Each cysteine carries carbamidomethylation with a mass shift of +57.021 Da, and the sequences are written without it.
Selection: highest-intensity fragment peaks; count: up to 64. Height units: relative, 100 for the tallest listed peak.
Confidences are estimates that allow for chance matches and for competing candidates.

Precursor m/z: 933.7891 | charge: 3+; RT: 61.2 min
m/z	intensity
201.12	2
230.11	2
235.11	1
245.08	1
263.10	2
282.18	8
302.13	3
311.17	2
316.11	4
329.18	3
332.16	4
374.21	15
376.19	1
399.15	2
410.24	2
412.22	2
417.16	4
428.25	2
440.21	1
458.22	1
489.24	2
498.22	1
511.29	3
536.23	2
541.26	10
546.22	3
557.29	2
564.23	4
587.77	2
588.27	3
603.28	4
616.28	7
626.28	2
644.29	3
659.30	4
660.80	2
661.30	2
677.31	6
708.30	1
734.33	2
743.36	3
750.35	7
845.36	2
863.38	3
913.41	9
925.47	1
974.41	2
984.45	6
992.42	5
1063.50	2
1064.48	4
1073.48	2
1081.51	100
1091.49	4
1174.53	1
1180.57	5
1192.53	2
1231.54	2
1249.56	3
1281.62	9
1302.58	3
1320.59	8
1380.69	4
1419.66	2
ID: TAEDFLGEEVTGAVVTVPAYFNDAQR
Confidence: 99%
Modified residues: none | Chemical formula: C124H187N31O43 | Calculated monoisotopic mass: 2798.3399 Da | Cleavages seen: 21 of 25 | Residues the ladder does not order: T1-E3, A24-R26
Fragment ions: 201.12 (internal VT) | 230.11 (internal TGA) | 235.11 (internal AY) | 245.08 (internal ED) | 263.10 (internal DF) | 302.13 (b3) | 316.11 (internal AED) | 329.18 (internal VTGA) | 332.16 (internal PAY) | 374.21 (y3) | 376.19 (internal DFL) | 399.15 (b4-H2O) | 417.16 (b4) | 489.24 (y4) | 536.23 (a5) | 541.26 (y9^2) | 546.22 (b5-H2O) | 564.23 (b5) | 603.28 (y5) | 659.30 (b6-H2O) | 677.31 (b6) | 708.30 (internal PAYFND) | 734.33 (b7) | 750.35 (y6) | 845.36 (b8-H2O) | 863.38 (b8) | 913.41 (y7) | 974.41 (b9-H2O) | 984.45 (y8) | 992.42 (b9) | 1063.50 (y9-H2O) | 1064.48 (y9-NH3) | 1073.48 (b10-H2O) | 1081.51 (y9) | 1091.49 (b10) | 1174.53 (b11-H2O) | 1180.57 (y10) | 1192.53 (b11) | 1231.54 (b12-H2O) | 1249.56 (b12) | 1281.62 (y11) | 1302.58 (b13-H2O) | 1320.59 (b13) | 1380.69 (y12) | 1419.66 (b14)

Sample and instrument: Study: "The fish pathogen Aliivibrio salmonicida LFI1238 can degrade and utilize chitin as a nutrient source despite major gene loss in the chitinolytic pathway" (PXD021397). The analysed material came from Aliivibrio salmonicida LFI1238. The digest was prepared with trypsin. Acquired on Q Exactive with HCD.